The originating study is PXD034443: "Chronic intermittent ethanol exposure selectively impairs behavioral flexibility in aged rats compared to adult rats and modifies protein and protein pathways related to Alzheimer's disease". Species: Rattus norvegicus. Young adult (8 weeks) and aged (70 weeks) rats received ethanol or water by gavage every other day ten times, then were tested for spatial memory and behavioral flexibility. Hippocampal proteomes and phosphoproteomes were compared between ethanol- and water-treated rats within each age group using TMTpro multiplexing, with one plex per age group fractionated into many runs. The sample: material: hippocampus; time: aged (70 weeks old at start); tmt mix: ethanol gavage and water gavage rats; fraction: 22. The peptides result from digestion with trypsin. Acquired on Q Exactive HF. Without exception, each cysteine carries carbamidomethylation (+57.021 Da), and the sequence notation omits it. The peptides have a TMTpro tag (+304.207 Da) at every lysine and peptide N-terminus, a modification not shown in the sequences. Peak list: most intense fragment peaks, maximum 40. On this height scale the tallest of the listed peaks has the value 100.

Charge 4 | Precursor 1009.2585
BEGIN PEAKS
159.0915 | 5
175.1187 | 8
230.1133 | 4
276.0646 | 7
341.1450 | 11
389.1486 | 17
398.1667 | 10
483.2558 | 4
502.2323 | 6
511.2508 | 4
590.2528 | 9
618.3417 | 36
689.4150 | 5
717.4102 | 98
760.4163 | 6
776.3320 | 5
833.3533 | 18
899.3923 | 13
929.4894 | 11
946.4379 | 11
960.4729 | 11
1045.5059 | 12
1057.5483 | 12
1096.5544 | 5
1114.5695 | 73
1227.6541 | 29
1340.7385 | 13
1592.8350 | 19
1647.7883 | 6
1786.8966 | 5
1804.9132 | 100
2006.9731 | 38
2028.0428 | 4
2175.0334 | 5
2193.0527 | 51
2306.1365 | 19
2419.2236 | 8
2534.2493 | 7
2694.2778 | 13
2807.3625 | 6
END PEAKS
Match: PTDVPDQGLLCDLLWSDPDKDVLGWGENDR
Match confidence: 99%
Elemental formula: C165[13C]14H275N41[15N]4O58S; Share of listed intensity explained: 96%; Order taken from the database: P1-D3, P5-D6, P18-D19, K20-D21, G26-D29
Ion assignments:
m/z 159.0915: W immonium
m/z 175.1187: y1
m/z 276.0646: int. CD
m/z 341.1450: int. PDQ
m/z 389.1486: int. LCD
m/z 398.1667: int. PDQG
m/z 502.2323: int. LLCD
m/z 511.2508: int. PDQGL
m/z 590.2528: y5
m/z 618.3417: b3
m/z 689.4150: a4
m/z 717.4102: b4
m/z 760.4163: int. DPDK
m/z 776.3320: y6
m/z 833.3533: y7
m/z 929.4894: b6
m/z 946.4379: y8
m/z 960.4729: y14++
m/z 1045.5059: y9
m/z 1057.5483: b7
m/z 1096.5544: b8-H2O
m/z 1114.5695: b8
m/z 1227.6541: b9
m/z 1340.7385: b10
m/z 1592.8350: y11
m/z 1786.8966: y13-H2O
m/z 1804.9132: y13
m/z 2006.9731: y15
m/z 2028.0428: b15
m/z 2175.0334: y16-H2O
m/z 2193.0527: y16
m/z 2306.1365: y17
m/z 2419.2236: y18
m/z 2534.2493: y19
m/z 2694.2778: y20
m/z 2807.3625: y21